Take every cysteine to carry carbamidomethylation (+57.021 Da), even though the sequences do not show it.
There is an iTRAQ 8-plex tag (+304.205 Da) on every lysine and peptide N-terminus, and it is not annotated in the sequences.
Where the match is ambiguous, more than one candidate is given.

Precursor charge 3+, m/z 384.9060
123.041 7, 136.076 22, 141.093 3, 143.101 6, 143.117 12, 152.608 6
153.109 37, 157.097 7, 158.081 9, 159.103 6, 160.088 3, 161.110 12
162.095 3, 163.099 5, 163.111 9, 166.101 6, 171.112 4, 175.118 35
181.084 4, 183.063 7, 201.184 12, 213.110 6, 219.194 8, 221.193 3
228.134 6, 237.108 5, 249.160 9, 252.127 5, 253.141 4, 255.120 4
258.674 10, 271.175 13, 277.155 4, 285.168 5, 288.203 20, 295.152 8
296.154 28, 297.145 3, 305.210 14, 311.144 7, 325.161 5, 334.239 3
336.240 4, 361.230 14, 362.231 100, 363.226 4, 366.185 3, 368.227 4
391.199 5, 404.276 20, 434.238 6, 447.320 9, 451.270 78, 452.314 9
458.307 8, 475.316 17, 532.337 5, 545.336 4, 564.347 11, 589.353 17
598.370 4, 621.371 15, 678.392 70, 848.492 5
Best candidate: GIGGLYIR (0.99)
Modified residues: only the fixed ones | Calculated mass: 1151.6969 Da | Cleavages seen: 7 of 7 | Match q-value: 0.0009 | From protein: cysteine desulfurase (PTTT1_LOCUS46423, A0A8J9X822) | Protein positions: 203-210 | Observed mass: 1151.696 Da | Order not shown by the fragments: none
Annotation: immonium Y at 136.076; int(IG-28) at 143.117; int(IG) at 171.112; y1 at 175.118; int(IGG) at 228.134; int(LY-28) at 249.160; y2-17 at 271.175; int(LY) at 277.155; y2 at 288.203; cleaved tag at 305.210; a1 at 334.239; b1 at 362.231; int(GGLY) at 391.199; y3-17 at 434.238; a2 at 447.320; y3 at 451.270; b2 at 475.316; b3 at 532.337; y4 at 564.347; b4 at 589.353; y5 at 621.371; y6 at 678.392

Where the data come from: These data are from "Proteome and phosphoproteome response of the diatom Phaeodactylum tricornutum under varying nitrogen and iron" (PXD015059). The sample material stems from Phaeodactylum tricornutum. For digestion, trypsin was used. The peptides were measured on LTQ Orbitrap Velos.